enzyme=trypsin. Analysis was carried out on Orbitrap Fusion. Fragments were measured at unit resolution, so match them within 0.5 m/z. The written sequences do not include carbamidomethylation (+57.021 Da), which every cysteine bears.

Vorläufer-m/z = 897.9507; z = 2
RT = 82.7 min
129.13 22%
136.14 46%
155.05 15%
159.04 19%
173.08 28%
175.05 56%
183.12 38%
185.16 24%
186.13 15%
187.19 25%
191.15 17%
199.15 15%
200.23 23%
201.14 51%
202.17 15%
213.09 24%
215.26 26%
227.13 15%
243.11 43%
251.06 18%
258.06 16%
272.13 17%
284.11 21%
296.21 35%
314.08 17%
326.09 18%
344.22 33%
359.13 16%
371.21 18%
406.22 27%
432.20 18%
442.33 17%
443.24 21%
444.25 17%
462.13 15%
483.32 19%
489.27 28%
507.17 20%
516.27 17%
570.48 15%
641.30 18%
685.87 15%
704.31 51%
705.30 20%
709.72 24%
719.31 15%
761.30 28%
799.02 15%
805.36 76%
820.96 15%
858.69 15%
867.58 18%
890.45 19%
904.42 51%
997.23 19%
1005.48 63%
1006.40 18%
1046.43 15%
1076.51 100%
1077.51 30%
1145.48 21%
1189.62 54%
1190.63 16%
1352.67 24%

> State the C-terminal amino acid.
Arginine (R)

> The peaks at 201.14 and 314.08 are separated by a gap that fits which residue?
For a gap of 112.94, the match is leucine or isoleucine (L/I), with residue mass 113.08.

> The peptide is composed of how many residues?
16 residues long.

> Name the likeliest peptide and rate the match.
VTLEYIATVTPGEMDR
Assignment confidence: 0.99

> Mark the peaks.
175.05 = y1; 704.31 = y6; 805.36 = y7; 904.42 = y8; 1005.48 = y9; 1076.51 = y10; 1189.62 = y11; 1352.67 = y12; 201.14 = b2; 314.08 = b3; 443.24 = b4; 719.31 = b6; 272.13 = y2-H2O; 183.12 = b2-H2O; 296.21 = b3-H2O; 173.08 = a2; 136.14 = imm Y; 705.30 = y6 13C; 1006.40 = y9 13C; 1077.51 = y10 13C; 1190.63 = y11 13C

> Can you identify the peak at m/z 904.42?
Ion: y8. m/z: 904.42. Corresponds to the last 8 residues (VTPGEMDR), charge 1+.

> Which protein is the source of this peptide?
Chorismate synthase (MSMEG_0887, A0QQV2), residues 131 to 146.